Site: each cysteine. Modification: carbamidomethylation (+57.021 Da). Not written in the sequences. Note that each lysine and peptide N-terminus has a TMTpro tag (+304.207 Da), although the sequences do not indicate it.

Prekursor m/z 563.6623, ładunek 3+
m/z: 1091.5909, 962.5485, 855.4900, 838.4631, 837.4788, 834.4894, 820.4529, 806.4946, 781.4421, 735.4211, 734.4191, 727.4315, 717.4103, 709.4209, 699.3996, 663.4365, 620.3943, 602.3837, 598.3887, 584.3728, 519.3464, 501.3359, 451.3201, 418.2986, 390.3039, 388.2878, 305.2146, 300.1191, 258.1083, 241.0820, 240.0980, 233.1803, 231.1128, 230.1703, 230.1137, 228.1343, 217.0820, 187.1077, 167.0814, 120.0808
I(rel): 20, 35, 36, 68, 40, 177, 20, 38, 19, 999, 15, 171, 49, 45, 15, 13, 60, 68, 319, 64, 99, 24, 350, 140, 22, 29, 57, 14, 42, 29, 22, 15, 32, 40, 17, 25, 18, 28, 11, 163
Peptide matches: {"LTTDVQEFK": "99%"}
Monoisotopic mass: 1687.9642 Da
Explained intensity: 90%
Neutral mass: 1687.965 Da
Annotation:
y1 451.3201
y2 598.3887
y3 727.4315
y4 855.4900
b1 418.2986
b2 519.3464
b3 620.3943
b4 735.4211
b5 834.4894
b6 962.5485
b7 1091.5909
y3-H2O 709.4209
y4-H2O 837.4788
y4-NH3 838.4631
b2-H2O 501.3359
b3-H2O 602.3837
b4-H2O 717.4103
a1 390.3039
a5 806.4946
int. TD 217.0820
int. VQ 228.1343
int. QE-CO 230.1137
int. QE-H2O 240.0980
int. QE 258.1083
imm. F 120.0808
cleaved tag 305.2146

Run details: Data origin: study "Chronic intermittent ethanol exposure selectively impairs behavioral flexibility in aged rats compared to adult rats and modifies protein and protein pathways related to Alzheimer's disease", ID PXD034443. The sample was prepared from Rattus norvegicus. Experimental condition: material: hippocampus; time: young adult (8 weeks old at start); tmt mix: ethanol gavage and water gavage rats; fraction: 3. Enzymatic digestion was performed using trypsin. Measurements were performed with Q Exactive HF as the instrument.